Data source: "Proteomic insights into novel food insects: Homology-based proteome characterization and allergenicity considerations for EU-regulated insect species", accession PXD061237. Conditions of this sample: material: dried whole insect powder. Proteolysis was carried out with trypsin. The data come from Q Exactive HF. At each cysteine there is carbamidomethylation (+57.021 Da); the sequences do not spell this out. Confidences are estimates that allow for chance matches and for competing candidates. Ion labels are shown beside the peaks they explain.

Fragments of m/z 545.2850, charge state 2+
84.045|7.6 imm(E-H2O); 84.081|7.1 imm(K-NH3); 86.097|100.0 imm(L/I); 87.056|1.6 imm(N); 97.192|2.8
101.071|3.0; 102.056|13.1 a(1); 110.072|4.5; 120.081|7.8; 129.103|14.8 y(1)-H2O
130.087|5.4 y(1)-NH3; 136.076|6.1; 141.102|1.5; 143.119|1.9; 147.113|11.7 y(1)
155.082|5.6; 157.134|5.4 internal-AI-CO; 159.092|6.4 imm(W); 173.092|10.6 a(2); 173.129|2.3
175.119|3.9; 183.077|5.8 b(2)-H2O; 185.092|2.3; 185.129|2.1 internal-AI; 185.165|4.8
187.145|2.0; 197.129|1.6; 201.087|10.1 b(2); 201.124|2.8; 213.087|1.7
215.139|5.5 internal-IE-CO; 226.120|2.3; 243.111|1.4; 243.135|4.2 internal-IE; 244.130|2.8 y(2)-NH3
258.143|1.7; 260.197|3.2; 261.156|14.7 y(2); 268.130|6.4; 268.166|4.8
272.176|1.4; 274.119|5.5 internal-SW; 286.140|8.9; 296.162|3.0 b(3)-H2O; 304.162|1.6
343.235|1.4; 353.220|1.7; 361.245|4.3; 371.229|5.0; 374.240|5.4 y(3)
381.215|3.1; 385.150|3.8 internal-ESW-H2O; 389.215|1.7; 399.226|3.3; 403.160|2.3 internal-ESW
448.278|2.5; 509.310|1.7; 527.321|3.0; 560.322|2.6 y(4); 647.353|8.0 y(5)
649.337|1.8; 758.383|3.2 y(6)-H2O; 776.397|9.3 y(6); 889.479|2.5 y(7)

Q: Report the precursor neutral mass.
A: Neutral mass = 2 × (m/z − 1.00728) = 1088.555 Da.

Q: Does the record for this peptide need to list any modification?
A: Modifications to report: none.

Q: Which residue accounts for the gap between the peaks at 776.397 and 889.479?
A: For a gap of 113.082, the match is leucine or isoleucine (L/I), with residue mass 113.084.

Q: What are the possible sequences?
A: EAIESWINK (secure, 99%)

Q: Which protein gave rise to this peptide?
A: Protein disulfide-isomerase (A0A1V0QBC3, Locusta migratoria), residues 314 to 322.

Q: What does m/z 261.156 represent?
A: That's y(2) at m/z 261.156, in other words the last 2 residues (NK), charge 1+.